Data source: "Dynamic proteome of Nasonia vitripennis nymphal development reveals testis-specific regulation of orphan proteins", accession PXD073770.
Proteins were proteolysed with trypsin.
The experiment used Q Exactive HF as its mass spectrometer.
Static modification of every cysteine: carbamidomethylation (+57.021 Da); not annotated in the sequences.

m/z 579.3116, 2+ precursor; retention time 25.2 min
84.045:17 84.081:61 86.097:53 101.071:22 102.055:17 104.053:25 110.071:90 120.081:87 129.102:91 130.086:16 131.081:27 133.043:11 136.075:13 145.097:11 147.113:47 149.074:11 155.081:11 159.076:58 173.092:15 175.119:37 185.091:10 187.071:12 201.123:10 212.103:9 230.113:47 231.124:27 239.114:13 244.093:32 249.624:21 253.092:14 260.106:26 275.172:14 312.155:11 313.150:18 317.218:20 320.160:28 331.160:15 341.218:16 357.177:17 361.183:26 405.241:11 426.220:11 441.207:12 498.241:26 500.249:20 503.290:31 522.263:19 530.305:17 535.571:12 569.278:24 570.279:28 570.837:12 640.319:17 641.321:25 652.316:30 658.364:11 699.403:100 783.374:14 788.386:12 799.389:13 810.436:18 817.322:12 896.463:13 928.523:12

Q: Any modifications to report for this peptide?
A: No, there is none to report.

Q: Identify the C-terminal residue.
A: Lysine (K).

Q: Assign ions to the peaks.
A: Q-NH3 immonium 84.05 | K-NH3 immonium 84.08 | L/I immonium 86.10 | Q immonium 101.07 | y1-H2O+ 129.10 | y1-NH3+ 130.09 | a2+ 131.08 | y1+ 147.11 | b2+ 159.08 | b3-H2O+ 212.10 | b3+ 230.11 | y2+ 275.17 | int PVD 312.16 | b4-H2O+ 313.15 | b4+ 331.16 | int DIQ 357.18 | b5-H2O+ 441.21 | y6+ 699.40 | y7-NH3+ 810.44

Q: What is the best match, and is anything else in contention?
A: SAATQPVDIQK
Posterior probability: 99%
Alternative assignments: none

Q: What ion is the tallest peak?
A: At m/z 699.403: y6+, corresponding to the last 6 residues (PVDIQK), charge 1+.